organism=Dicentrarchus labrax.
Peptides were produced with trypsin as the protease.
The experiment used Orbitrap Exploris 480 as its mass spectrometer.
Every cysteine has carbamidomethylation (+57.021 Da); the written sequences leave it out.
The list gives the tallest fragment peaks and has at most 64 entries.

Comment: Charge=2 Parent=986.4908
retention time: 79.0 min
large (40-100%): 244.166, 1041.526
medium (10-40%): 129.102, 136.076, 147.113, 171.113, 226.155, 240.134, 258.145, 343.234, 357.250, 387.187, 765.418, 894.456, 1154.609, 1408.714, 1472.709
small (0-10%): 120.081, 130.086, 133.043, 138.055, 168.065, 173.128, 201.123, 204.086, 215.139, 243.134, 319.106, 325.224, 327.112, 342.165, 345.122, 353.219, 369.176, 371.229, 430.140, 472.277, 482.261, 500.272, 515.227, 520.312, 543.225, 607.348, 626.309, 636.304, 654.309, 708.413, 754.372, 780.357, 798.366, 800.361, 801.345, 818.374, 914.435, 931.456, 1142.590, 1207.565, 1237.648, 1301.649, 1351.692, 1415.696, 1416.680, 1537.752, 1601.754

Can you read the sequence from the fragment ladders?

The precursor appears at m/z 986.4908 with charge 2+; its neutral mass is 1970.967 Da.

y-ion ladder, read starting at the C-terminus, from H2O plus a proton (19.018):
y1 147.113: +128.095 = K
y2 244.166: +97.053 = P
y3 357.250: +113.084 = L/I
y4 520.312: +163.062 = Y
y5 607.348: +87.036 = S
y7 765.418: +158.070 = tentatively A + S, or G + T, order unknown
y8 894.456: +129.038 = E
y9 1041.526: +147.070 = F
y10 1154.609: +113.083 = L/I
y11 1301.649: +147.040 = M(+15.99)
y12 1415.696: +114.047 = N
y13 1472.709: +57.013 = G
y14 1601.754: +129.045 = E
Gap from the last y ion to MH+: 370.22 = an unresolved gap

Stepping through the b ions from the N-terminus, beginning from a proton (1.007):
b2 171.113: +170.106 = tentatively A + V, or G + L/I, order unknown
b3 258.145: +87.032 = S
b4 371.229: +113.084 = L/I
b5 500.272: +129.043 = E
b(n) 818.374: +318.102 = an unresolved gap
b(n) 931.456: +113.082 = L/I
b(n) 1207.565: +276.109 = tentatively E + F, order unknown

Result: [170.106]SLEGNM[Oxidation]LFE[158.070]SYLPK, incomplete where a mass is shown. L stands for leucine or isoleucine, which have the same mass.

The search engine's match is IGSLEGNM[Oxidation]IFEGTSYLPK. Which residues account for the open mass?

170.106 Da is IG, whose residues add up to 170.106.
158.070 Da is GT, whose residues add up to 158.069.
Whole peptide: calculated 1970.966 Da, measured 1970.967.

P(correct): 99%
Peak identities:
244.166 → y2
1041.526 → y9
258.145 → b3
1472.709 → y13
765.418 → y7
240.134 → b3-18
894.456 → y8
1154.609 → y10
1408.714 → y13-64
387.187 → internal-GSLE
357.250 → y3
147.113 → y1
136.076 → imm(Y)
129.102 → y1-18
226.155 → y2-18
343.234 → a4
171.113 → b2
1601.754 → y14
801.345 → b8-17
607.348 → y5
1301.649 → y11
243.134 → internal-LE
173.128 → internal-SL-28
1537.752 → y14-64
1237.648 → y11-64
201.123 → internal-SL
818.374 → b8
1415.696 → y12
353.219 → b4-18
654.309 → b7-17
500.272 → b5
931.456 → b9
520.312 → y4
800.361 → b8-18
1351.692 → y12-64
754.372 → b8-64
319.106 → internal-GNM[Oxidation]
215.139 → internal-LE-28
120.081 → imm(F)
482.261 → b5-18
130.086 → y1-17
371.229 → b4
472.277 → a5
914.435 → b9-17
1207.565 → b11